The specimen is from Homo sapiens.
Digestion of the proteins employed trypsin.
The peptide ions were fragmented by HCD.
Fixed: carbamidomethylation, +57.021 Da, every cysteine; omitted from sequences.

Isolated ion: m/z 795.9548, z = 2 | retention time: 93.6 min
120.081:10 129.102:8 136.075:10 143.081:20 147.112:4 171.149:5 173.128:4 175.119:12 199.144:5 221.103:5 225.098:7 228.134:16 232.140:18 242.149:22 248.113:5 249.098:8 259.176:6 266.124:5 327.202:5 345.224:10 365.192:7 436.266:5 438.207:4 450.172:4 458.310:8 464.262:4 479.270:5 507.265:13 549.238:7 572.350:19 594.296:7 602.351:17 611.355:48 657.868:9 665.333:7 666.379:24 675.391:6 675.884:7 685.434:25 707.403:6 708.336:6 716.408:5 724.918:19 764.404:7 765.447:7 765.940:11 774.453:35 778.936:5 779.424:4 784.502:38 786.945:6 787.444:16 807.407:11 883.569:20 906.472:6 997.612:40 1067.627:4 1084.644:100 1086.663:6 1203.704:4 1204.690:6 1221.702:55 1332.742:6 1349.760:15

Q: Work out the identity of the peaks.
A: 175.119 [y(1) +R]; 232.140 [y(2) +G]; 345.224 [y(3) +I]; 458.310 [y(4) +L]; 572.350 [y(5) +N]; 685.434 [y(6) +I]; 784.502 [y(7) +V]; 883.569 [y(8) +V]; 997.612 [y(9) +N]; 1084.644 [y(10) +S]; 1221.702 [y(11) +H]; 611.355 [y(11)^2+]; 1349.760 [y(12) +Q]; 675.391 [y(12)^2+]; 724.918 [y(13)^2+ +V]; 143.081 [b(1) +[+43.0058]-V]; 242.149 [b(2) +V]; 507.265 [b(4) +QH]; 594.296 [b(5) +S]; 708.336 [b(6) +N]; 807.407 [b(7) +V]; 906.472 [b(8) +V]; 1067.627 [y(10)-NH3]; 602.351 [y(11)-H2O^2+]; 1332.742 [y(12)-NH3]; 666.379 [y(12)-H2O^2+]; 716.408 [y(13)-NH3^2+]; 479.270 [a(4)]; 786.945 [p-H2O^2+]; 787.444 [p-NH3^2+]; 171.149 [internal VV-CO]; 199.144 [internal VV]; 225.098 [internal HS]; 228.134 [internal VQ]; 266.124 [internal QH]; 327.202 [internal VIN]; 365.192 [internal VQH]; 438.207 [internal HSNV]

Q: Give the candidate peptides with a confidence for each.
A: [+43.0058]-VVQHSNVVINLIGR
Conf.: near certain, 99%

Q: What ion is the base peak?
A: You are looking at y(10) at m/z 1084.644, which corresponds to the last 10 residues (SNVVINLIGR), charge 1+.

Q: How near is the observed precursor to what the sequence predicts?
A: Computed m/z 795.9574, giving -3.2 ppm error.

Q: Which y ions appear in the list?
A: y1, y2, y3, y4, y5, y6, y7, y8, y9, y10, y11, y12 and y13.